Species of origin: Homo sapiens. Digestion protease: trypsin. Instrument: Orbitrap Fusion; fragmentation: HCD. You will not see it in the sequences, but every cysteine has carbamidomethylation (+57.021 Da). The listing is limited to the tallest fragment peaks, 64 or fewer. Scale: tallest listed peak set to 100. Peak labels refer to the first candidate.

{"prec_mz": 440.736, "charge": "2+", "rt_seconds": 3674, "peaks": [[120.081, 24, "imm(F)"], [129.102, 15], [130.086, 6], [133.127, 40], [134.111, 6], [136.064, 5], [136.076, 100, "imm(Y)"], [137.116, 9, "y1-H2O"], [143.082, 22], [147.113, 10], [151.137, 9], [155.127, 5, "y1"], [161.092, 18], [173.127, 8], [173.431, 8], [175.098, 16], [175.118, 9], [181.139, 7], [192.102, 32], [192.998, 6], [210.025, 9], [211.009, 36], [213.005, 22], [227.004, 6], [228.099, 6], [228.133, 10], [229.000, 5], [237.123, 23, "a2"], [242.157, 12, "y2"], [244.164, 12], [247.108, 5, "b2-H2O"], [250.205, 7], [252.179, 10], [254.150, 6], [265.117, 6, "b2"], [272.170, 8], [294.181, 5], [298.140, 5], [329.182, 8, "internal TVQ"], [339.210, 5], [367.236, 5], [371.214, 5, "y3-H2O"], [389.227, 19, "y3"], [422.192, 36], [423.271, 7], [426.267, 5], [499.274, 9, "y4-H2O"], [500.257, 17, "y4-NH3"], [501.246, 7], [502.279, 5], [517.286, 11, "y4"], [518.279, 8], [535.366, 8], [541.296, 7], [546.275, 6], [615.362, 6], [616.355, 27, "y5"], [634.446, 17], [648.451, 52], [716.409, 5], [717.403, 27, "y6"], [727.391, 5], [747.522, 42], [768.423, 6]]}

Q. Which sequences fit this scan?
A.
1) YTVQFSK[Label:13C(6)15N(2)] 0.99

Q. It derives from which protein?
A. Cell division cycle and apoptosis regulator protein 1 (CCAR1, Q8IX12), residues 362 to 368.

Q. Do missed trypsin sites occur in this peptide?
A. None were missed.